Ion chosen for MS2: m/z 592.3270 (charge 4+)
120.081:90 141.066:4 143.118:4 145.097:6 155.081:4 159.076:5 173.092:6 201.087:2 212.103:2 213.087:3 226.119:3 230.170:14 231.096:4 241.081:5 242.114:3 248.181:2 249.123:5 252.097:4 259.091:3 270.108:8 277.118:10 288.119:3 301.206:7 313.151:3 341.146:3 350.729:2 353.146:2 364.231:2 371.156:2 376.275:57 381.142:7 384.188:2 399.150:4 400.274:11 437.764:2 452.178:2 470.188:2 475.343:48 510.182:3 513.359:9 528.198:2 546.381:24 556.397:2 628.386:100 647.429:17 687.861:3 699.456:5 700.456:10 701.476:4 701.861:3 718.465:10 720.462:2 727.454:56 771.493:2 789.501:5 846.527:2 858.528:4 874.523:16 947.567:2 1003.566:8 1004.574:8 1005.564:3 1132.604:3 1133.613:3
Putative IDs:
1. [TMT6plex]-AVLDVFEEGTEASAATAVK[TMT6plex] - high, 99%
Formula: C99[13C]8H174N22[15N]2O35 | Calculated mass: 2365.2783 Da | Precursor error: +0.3 ppm | Bonds covered: 15 of 18 | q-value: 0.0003 | Protein: Alpha-1-antichymotrypsin (SERPINA3, P01011) | Protein positions: 361-379 | Order not fixed by the main ion series: G9-E11, A12-S13
Peak labels:
- y1, 376.275
- y2, 475.343
- y3, 546.381
- y4, 647.429
- y5, 718.465
- y6, 789.501
- y8, 947.567
- b1, 301.206
- b2, 400.274
- b3, 513.359
- b4, 628.386
- b5, 727.454
- b6, 874.523
- b7, 1003.566
- b8, 1132.604
- y5-H2O, 700.456
- y5-H2O++, 350.729
- y6-H2O, 771.493
- y7-H2O, 858.528
- a5, 699.456
- a6, 846.527
- internal GT-H2O, 141.066
- internal AT-CO, 145.097
- internal AT-H2O, 155.081
- internal GT, 159.076
- internal AT, 173.092
- internal EA, 201.087
- internal TE-H2O, 213.087
- internal TE, 231.096
- internal EE-H2O, 241.081
- internal FE-CO, 249.123
- internal EE, 259.091
- internal EGT-H2O, 270.108
- internal FE, 277.118
- internal EGT, 288.119
- imm. F, 120.081
- whole tag, 230.170
- b7 isotope, 1004.574
- b8 isotope, 1133.613

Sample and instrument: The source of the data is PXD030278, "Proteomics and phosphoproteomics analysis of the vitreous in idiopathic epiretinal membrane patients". Material from Homo sapiens was analysed. The sample: material: vitreous humor. Protease for the digest: trypsin. Instrument: Orbitrap Exploris 480; fragmentation: HCD.